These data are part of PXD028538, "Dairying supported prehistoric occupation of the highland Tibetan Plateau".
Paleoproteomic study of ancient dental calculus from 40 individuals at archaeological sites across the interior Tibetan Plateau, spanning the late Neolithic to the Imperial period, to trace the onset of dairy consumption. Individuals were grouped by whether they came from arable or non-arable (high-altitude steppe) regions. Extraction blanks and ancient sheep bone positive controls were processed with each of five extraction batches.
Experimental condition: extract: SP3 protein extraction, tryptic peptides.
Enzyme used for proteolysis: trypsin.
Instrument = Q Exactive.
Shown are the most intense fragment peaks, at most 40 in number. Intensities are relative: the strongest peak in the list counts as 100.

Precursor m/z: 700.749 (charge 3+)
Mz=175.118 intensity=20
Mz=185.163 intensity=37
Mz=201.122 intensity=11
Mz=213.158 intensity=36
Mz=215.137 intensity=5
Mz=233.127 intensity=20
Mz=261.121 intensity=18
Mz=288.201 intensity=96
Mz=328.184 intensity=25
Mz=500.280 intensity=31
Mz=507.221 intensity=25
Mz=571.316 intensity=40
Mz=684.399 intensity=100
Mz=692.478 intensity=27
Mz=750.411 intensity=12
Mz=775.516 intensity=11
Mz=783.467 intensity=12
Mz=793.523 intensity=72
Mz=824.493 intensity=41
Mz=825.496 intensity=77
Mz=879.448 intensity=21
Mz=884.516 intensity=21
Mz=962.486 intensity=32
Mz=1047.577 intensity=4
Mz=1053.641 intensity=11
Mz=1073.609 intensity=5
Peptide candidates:
1. RVIPLLTPYYTVIAPDLR, 0.99
Formula: C100H162N24O25; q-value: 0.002; Neutral mass: 2099.225 Da; Stretches of unproven order: R1-L6, P8-Y9, P15-D16
Peak assignments: 175.12 [y1]; 288.20 [y2]; 500.28 [y4]; 571.32 [y5]; 684.40 [y6]; 783.47 [y7]; 884.52 [y8]; 1047.58 [y9]; 692.48 [b6]; 793.52 [b7]; 1053.64 [b9]; 775.52 [b7-H2O]; 185.16 [int. VI-CO]; 201.12 [int. TV]; 213.16 [int. VI]; 215.14 [int. LT]; 233.13 [int. PY-CO]; 261.12 [int. PY]